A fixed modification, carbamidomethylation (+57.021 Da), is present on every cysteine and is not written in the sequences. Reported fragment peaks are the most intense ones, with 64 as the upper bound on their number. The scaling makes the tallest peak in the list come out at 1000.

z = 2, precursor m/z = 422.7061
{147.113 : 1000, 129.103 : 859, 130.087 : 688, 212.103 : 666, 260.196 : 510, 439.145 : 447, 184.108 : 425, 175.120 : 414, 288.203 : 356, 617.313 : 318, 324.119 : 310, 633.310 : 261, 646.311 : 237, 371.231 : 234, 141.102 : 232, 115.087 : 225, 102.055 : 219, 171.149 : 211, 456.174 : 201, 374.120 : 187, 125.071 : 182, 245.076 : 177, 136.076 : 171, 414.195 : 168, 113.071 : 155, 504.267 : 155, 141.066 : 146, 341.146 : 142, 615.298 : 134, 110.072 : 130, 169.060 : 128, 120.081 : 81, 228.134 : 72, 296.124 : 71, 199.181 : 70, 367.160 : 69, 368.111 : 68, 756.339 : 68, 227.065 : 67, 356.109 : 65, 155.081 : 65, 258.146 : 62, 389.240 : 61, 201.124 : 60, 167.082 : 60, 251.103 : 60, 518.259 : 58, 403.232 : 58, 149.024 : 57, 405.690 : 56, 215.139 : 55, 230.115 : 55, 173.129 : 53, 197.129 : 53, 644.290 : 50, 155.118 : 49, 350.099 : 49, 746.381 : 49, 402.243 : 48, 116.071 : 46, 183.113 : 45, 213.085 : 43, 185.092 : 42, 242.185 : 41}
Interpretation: [Delta:H(2)C(2)]-ANEDELK 85%
Modified residues: an acetaldehyde adduct on the N-terminus; Precursor error: +0.3 ppm; Matched intensity: 61%; Backbone bonds with an ion: 5 of 6; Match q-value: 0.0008; Order not fixed by the main ion series: A1-N2
Assigned peaks:
{147.113 : 1000 "y1", 129.103 : 859 "y1-H2O", 130.087 : 688 "y1-NH3", 212.103 : 666 "b2", 260.196 : 510 "y2", 439.145 : 447 "b4-NH3", 184.108 : 425 "a2", 175.120 : 414 "unknown", 288.203 : 356 "unknown", 617.313 : 318 "unknown", 324.119 : 310 "b3-NH3", 633.310 : 261 "y5", 646.311 : 237 "unknown", 371.231 : 234 "y3-H2O", 141.102 : 232 "unknown", 115.087 : 225 "unknown", 102.055 : 219 "E immonium", 171.149 : 211 "unknown", 456.174 : 201 "b4", 374.120 : 187 "internal EDE", 125.071 : 182 "unknown", 245.076 : 177 "internal ED", 136.076 : 171 "unknown", 414.195 : 168 "precursor-NH3++", 113.071 : 155 "unknown", 504.267 : 155 "y4", 141.066 : 146 "unknown", 341.146 : 142 "b3", 615.298 : 134 "y5-H2O", 110.072 : 130 "unknown", 169.060 : 128 "unknown", 120.081 : 81 "unknown", 228.134 : 72 "unknown", 296.124 : 71 "unknown", 199.181 : 70 "unknown", 367.160 : 69 "unknown", 368.111 : 68 "unknown", 756.339 : 68 "unknown", 227.065 : 67 "internal ED-H2O", 356.109 : 65 "internal EDE-H2O", 155.081 : 65 "unknown", 258.146 : 62 "unknown", 389.240 : 61 "y3", 201.124 : 60 "unknown", 167.082 : 60 "unknown", 251.103 : 60 "unknown", 518.259 : 58 "unknown", 403.232 : 58 "unknown", 149.024 : 57 "unknown", 405.690 : 56 "unknown", 215.139 : 55 "unknown", 230.115 : 55 "unknown", 173.129 : 53 "unknown", 197.129 : 53 "unknown", 644.290 : 50 "unknown", 155.118 : 49 "unknown", 350.099 : 49 "unknown", 746.381 : 49 "unknown", 402.243 : 48 "unknown", 116.071 : 46 "unknown", 183.113 : 45 "unknown", 213.085 : 43 "unknown", 185.092 : 42 "unknown", 242.185 : 41 "y2-H2O"}

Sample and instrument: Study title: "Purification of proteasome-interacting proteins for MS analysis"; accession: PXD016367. Sample from Homo sapiens. The study screens for proteins that interact with the proteasome in human HCT116 cells. Cells with an endogenous PSMD6-EGFP-3xFLAG knock-in and untagged wild-type cells were formaldehyde cross-linked, and proteasome complexes were affinity-purified with anti-FLAG beads for LC-MS/MS, with wild type as the background control. Protease used: trypsin. Measured on Q Exactive (HCD).